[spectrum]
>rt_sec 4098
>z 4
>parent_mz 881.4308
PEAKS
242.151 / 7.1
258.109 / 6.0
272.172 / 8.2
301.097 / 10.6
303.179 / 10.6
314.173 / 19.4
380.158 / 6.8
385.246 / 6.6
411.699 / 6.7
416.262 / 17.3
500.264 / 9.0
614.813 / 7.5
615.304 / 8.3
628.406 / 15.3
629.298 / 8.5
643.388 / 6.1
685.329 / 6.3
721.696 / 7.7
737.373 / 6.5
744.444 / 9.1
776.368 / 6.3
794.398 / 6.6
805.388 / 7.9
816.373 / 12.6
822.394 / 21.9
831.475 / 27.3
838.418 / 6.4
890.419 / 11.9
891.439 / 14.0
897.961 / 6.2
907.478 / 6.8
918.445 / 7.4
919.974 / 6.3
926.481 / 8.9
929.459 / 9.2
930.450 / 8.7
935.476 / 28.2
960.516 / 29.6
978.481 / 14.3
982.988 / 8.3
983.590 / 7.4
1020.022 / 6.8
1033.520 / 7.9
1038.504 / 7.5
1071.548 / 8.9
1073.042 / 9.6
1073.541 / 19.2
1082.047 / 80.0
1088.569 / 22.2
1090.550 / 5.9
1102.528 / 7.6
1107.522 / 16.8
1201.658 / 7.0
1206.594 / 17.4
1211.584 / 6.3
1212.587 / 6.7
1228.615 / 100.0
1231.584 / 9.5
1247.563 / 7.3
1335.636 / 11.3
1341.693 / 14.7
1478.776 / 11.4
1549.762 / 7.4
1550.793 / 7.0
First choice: VVDVSSNDLC(cam)GTIPTNGPFAHIPLQNFENNPR - 0.99
Calculated monoisotopic mass: 3521.6998 Da
Measured neutral mass: 3521.694 Da
What each peak is:
* 242.151 = LQ internal
* 272.172 = y2
* 314.173 = b3
* 500.264 = b5
* 614.813 = y10++
* 629.298 = y5
* 721.696 = y19+++
* 776.368 = y6
* 816.373 = b8
* 890.419 = y7
* 929.459 = b9
* 982.988 = y17++
* 1033.520 = y18++
* 1073.042 = y19-H2O++
* 1073.541 = y19-NH3++
* 1082.047 = y19++
* 1211.584 = y10-NH3
* 1212.587 = y10-NH3 isotope
* 1228.615 = y10
* 1247.563 = b12
* 1341.693 = y11
* 1478.776 = y12
* 1549.762 = y13

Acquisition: Experimental condition: organism: Arabidopsis thaliana; strain: Columbia; material: submerged culture medium; genotype: wild type; medium: B5 liquid medium with 1% sucrose; extract: Lys-C/trypsin digest. Peptides were produced with trypsin as the protease. Fragmentation was carried out by HCD, with Q Exactive as the instrument.